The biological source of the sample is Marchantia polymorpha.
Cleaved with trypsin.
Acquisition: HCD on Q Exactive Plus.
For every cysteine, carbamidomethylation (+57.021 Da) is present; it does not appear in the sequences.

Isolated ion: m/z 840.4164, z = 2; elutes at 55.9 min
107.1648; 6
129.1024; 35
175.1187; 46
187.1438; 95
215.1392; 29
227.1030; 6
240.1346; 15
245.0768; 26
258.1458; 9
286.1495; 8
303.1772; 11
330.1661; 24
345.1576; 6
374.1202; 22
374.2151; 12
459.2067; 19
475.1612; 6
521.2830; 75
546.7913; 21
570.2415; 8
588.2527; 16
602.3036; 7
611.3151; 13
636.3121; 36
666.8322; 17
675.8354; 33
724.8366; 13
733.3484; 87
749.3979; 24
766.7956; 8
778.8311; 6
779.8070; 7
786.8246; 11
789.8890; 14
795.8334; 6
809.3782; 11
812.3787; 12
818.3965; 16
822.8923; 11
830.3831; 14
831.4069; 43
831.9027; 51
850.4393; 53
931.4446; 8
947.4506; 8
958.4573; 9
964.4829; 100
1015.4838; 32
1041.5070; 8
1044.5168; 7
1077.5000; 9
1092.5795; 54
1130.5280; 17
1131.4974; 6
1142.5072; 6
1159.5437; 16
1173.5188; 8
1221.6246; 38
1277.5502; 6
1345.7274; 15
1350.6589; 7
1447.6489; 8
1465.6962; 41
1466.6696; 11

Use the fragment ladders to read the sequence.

Precursor m/z = 840.4164, charge = 2+, neutral mass = 1678.818 Da.

y-ion ladder, read starting at the C-terminus, from H2O plus a proton (19.018):
y1 175.1187: +156.1009 = R
y2 303.1772: +128.0585 = Q
y3 374.2151: +71.0379 = A
y4 521.2830: +147.0679 = F
y5 636.3121: +115.0291 = D
y6 749.3979: +113.0858 = L/I
y7 850.4393: +101.0414 = T
y8 964.4829: +114.0436 = N
y9 1092.5795: +128.0966 = K
y10 1221.6246: +129.0451 = E
y11 1350.6589: +129.0343 = E
y12 1465.6962: +115.0373 = D
Gap from the last y ion to MH+: 214.13 = a gap consistent with L/I + T

The b ladder begins at 1.007 (a proton) and is read from the N-terminus:
b2 215.1392: +214.1319 = a gap consistent with L/I + T
b3 330.1661: +115.0269 = D
b4 459.2067: +129.0406 = E
b5 588.2527: +129.0460 = E
b7 830.3831: +242.1304 = a gap consistent with E + L/I, or K + N
b8 931.4446: +101.0615 = T
b9 1044.5168: +113.0722 = L/I
b10 1159.5437: +115.0269 = D

What the steps support is [214.1319 Da]DEEKNTLDFAQR; they leave the rest open. Each L may be isoleucine.

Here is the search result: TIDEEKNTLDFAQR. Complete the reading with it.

- TI: calculated 214.132, observed 214.1319
Peptide mass: 1678.816 Da (calculated).

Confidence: 99%
Peak annotations:
175.1187 → y1
187.1438 → a2
215.1392 → b2
240.1346 → internal EK-H2O
245.0768 → internal DE
258.1458 → internal EK
286.1495 → y2-NH3
303.1772 → y2
330.1661 → b3
374.1202 → internal DEE
374.2151 → y3
459.2067 → b4
521.2830 → y4
546.7913 → y9(2+)
570.2415 → b5-H2O
588.2527 → b5
602.3036 → y10-H2O(2+)
611.3151 → y10(2+)
636.3121 → y5
666.8322 → y11-H2O(2+)
675.8354 → y11(2+)
724.8366 → y12-NH3(2+)
733.3484 → y12(2+)
749.3979 → y6
789.8890 → y13(2+)
812.3787 → b7-H2O
830.3831 → b7
831.4069 → precursor-H2O(2+)
831.9027 → precursor-NH3(2+)
850.4393 → y7
931.4446 → b8
947.4506 → y8-NH3
964.4829 → y8
1044.5168 → b9
1092.5795 → y9
1142.5072 → b10-NH3
1159.5437 → b10
1221.6246 → y10
1350.6589 → y11
1465.6962 → y12